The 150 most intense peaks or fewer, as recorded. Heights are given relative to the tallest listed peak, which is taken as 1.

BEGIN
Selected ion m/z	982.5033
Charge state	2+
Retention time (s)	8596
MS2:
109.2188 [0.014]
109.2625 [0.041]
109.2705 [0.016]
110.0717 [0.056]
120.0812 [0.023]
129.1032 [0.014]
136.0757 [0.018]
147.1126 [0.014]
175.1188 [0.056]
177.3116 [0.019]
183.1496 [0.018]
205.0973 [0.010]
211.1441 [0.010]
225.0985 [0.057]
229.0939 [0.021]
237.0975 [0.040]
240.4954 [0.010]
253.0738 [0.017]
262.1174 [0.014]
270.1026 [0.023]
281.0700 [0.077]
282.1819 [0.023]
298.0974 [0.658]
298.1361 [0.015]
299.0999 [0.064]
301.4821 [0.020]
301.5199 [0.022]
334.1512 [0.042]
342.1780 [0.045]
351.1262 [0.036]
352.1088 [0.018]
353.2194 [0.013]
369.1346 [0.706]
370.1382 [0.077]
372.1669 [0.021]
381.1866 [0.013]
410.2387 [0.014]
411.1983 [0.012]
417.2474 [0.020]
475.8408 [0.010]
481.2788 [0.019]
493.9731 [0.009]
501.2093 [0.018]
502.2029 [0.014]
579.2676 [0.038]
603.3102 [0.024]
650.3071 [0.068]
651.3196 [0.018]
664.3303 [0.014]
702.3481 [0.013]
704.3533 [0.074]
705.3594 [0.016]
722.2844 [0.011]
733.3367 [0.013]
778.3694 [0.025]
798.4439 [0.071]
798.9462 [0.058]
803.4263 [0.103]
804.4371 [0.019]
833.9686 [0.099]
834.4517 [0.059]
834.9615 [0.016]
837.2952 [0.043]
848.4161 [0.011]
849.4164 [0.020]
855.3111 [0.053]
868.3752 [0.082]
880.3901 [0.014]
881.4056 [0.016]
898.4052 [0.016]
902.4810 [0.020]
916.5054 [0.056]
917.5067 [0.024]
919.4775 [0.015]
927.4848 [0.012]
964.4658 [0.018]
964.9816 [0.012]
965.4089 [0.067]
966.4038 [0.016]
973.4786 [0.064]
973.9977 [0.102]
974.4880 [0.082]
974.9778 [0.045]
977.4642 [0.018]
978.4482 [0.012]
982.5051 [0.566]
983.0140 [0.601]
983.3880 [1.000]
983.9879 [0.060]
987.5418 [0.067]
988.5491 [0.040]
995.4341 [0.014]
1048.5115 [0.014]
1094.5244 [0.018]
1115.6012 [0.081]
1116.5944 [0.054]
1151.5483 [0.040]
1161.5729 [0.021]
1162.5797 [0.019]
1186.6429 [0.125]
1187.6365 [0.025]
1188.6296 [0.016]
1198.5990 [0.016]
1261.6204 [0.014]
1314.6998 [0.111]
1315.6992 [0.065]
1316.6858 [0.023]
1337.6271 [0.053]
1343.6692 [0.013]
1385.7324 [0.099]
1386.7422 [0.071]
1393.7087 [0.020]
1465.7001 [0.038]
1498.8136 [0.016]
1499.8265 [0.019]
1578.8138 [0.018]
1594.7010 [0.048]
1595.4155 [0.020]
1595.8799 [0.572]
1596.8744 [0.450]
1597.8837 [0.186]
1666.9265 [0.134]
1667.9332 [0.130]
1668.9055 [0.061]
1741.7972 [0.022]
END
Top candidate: C(+57.02)HAPLAQAQAIVTGELER
Confidence: 99%
Elemental formula: C83H138N26O27S; Calculated monoisotopic mass: 1962.9945 Da; Matched intensity: 68%; Observed mass: 1962.992 Da
Peak identities: 110.0717 = Imm-H | 175.1188 = y1 | 183.1496 = internal-PL-28 | 211.1441 = internal-PL | 270.1026 = a2 | 282.1819 = internal-APL | 298.0974 = b2 | 299.0999 = b2 13C | 351.1262 = b3-18 | 353.2194 = internal-APLA | 369.1346 = b3 | 370.1382 = b3 13C | 410.2387 = internal-PLAQ | 417.2474 = y3 | 481.2788 = internal-PLAQA | 579.2676 = b5 | 603.3102 = y5 | 650.3071 = b6 | 704.3533 = y6 | 705.3594 = y6 13C | 778.3694 = b7 | 798.4439 = y15^2+ | 798.9462 = y15^2+ 13C | 803.4263 = y7 | 804.4371 = y7 13C | 833.9686 = y16^2+ | 849.4164 = b8 | 902.4810 = y17^2+ | 916.5054 = y8 | 917.5067 = y8 13C | 973.9977 = precursor-17^2+ | 977.4642 = b9 | 982.5051 = precursor^2+ | 983.0140 = precursor^2+ 13C | 987.5418 = y9 | 988.5491 = y9 13C | 1048.5115 = b10 | 1115.6012 = y10 | 1161.5729 = b11 | 1162.5797 = b11 13C | 1186.6429 = y11 | 1187.6365 = y11 13C | 1188.6296 = y11 13C2 | 1314.6998 = y12 | 1315.6992 = y12 13C | 1343.6692 = b13-18 | 1385.7324 = y13 | 1386.7422 = y13 13C | 1498.8136 = y14 | 1499.8265 = y14 13C | 1595.8799 = y15 | 1596.8744 = y15 13C | 1597.8837 = y15 13C2 | 1666.9265 = y16 | 1667.9332 = y16 13C

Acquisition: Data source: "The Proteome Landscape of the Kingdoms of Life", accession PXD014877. The sample: organism: Gallus gallus; fraction: high-pH fraction 7. Proteins were cut into peptides with trypsin. Precursors were fragmented using HCD; instrument: Q Exactive.